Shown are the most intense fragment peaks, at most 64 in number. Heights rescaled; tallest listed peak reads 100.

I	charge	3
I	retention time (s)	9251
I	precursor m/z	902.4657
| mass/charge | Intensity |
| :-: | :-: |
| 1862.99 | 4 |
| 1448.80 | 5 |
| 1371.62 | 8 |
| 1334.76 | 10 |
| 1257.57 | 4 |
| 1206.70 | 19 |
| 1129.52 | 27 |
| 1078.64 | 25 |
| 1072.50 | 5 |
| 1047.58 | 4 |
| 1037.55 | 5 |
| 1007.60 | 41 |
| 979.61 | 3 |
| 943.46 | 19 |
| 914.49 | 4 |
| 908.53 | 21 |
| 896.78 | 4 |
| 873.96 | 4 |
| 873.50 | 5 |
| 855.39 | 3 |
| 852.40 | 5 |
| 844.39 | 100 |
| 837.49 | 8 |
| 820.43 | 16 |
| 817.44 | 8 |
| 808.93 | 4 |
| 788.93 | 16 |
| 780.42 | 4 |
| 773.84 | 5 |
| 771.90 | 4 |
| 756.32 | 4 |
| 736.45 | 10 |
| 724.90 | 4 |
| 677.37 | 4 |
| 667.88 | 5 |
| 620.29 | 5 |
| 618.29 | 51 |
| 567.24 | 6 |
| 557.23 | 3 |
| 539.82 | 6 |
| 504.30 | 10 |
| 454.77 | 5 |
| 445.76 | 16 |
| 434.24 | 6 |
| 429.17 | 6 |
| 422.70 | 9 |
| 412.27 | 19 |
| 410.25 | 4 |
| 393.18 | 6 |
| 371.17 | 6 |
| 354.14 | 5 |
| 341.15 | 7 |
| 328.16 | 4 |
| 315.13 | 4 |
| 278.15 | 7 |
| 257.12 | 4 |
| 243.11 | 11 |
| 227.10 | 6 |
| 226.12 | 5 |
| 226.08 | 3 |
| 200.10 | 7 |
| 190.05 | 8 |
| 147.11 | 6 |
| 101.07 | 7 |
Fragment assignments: imm(Q) = 101.07, y1 = 147.11, internal AQ = 200.10, internal PQ = 226.12, internal PE = 227.10, internal QN = 243.11, internal QQ = 257.12, y2 = 278.15, internal QGE = 315.13, internal AQQ = 328.16, internal PQD = 341.15, internal QQN = 371.17, y3 = 393.18, b7-H2O^2+ = 410.25, b3 = 412.27, y7^2+ = 422.70, internal NQGE = 429.17, b8-H2O^2+ = 445.76, b8^2+ = 454.77, b9^2+ = 504.30, b10^2+ = 539.82, internal PEPQD = 567.24, y5 = 618.29, y11-H2O^2+ = 620.29, b12^2+ = 667.88, b13^2+ = 724.90, b6 = 736.45, b14-NH3^2+ = 780.42, b14^2+ = 788.93, b15-NH3^2+ = 808.93, b15^2+ = 817.44, b7 = 837.49, y7 = 844.39, p-NH3^3+ = 896.78, b8 = 908.53, y8 = 943.46, a9 = 979.61, b9 = 1007.60, y9 = 1072.50, b10 = 1078.64, y10 = 1129.52, b11 = 1206.70, y11 = 1257.57, b12 = 1334.76, y12 = 1371.62, b13 = 1448.80
First choice: [Carbamyl]-VLRPQVTAVAQQNQGEVPEPQDMK, probability 99%
Mods: carbamylation on the N-terminus
Molecular formula: C114H189N35O39S
Monoisotopic mass: 2704.3603 Da
Explained intensity: 86%
Backbone bonds with an ion: 17 of 23
Protein: Cytoplasmic dynein 1 heavy chain 1 (DYNC1H1, Q14204)
Protein's organism: Homo sapiens

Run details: Organism: Homo sapiens. Sample details: material: cells; strain: 143B.TK- and its rho0 derivative (mixed); method: SILAC labelling, Q Exactive; silac mix: rho0 cells versus parental 143B.TK- cells. Enzyme used for proteolysis: trypsin. Fragmentation was carried out by HCD.